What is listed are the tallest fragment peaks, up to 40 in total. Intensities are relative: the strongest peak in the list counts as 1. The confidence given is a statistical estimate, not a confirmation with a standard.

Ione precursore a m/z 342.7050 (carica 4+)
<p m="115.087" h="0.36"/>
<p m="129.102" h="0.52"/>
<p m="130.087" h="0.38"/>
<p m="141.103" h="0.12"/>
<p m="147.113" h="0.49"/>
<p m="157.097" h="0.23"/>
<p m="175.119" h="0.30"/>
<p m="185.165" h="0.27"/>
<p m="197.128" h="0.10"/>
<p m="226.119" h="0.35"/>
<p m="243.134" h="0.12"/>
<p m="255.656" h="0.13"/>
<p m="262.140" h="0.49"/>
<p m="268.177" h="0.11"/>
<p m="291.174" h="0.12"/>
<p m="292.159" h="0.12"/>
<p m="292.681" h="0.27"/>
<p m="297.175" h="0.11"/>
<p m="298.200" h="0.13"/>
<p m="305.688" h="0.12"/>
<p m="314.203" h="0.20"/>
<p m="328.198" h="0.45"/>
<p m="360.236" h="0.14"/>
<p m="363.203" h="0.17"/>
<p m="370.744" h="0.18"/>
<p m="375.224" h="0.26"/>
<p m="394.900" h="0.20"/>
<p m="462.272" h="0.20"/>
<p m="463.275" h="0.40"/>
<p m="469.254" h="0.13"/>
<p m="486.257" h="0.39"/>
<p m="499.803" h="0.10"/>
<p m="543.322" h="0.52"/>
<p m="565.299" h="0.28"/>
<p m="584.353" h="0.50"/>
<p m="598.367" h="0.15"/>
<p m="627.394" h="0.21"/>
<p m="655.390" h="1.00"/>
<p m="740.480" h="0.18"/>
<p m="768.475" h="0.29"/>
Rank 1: (+57.02)-KRIEAIPQIDK (40%); KRIE(+57.02)AIPQIDK (30%); K(+57.02)RIEAIPQIDK (15%)
Same sequence; the site is what is uncertain.
Source protein: Glutathione S-transferase class-mu 26 kDa isozyme (P08515)
Protein positions: 181-191
Organism: Schistosoma japonicum
Neutral mass: 1366.791 Da
Fragment ions, taking the likeliest candidate: 147.113 y1; 262.140 y2; 375.224 y3; 394.900 y10+++; 584.353 b4; 292.681 b4++; 655.390 b5; 328.198 b5++; 768.475 b6; 129.102 y1-H2O; 130.087 y1-NH3; 486.257 y4-NH3; 292.159 y5-NH3++; 627.394 a5; 740.480 a6; 226.119 int(PQ); 243.134 int(IE)

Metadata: Source species: Homo sapiens. GST pull-down from cell lysates; proteins reduced, alkylated and trypsin-digested overnight; peptides desalted and analysed by nanoLC-MS/MS on Easy nLC 1000 coupled to Q Exactive HF. Sample conditions: material: cell lysate GST pull-down; extract: GST affinity purification, tryptic peptides. Proteolysis was carried out with trypsin. How were the ions fragmented? By HCD.